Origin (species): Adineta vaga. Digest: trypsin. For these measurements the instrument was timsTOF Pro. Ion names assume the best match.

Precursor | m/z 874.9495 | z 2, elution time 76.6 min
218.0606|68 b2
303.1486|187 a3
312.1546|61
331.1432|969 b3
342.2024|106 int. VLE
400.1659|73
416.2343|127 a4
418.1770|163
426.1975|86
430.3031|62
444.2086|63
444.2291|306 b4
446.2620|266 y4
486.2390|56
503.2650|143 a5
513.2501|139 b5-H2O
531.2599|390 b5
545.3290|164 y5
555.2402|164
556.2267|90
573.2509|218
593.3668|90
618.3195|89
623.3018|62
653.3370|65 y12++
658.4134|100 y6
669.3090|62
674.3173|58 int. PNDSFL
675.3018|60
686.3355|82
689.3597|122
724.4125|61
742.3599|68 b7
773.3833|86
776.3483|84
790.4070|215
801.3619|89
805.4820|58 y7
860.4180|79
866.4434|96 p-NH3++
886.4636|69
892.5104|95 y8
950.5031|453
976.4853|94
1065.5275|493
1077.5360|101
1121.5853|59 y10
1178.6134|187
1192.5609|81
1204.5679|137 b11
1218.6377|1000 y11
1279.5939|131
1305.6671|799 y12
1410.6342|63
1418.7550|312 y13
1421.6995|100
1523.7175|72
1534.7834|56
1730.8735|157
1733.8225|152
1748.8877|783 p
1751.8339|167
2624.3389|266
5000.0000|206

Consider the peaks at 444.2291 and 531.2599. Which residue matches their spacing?
It works out to 87.0308, which fits serine (S) (residue mass 87.0320).

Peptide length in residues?
Residue count: 16.

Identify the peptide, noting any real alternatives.
#1 C[+57.0215]GIISPNDSFLVLEGK, 99%

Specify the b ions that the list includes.
b2, b3, b4, b5, b7 and b11.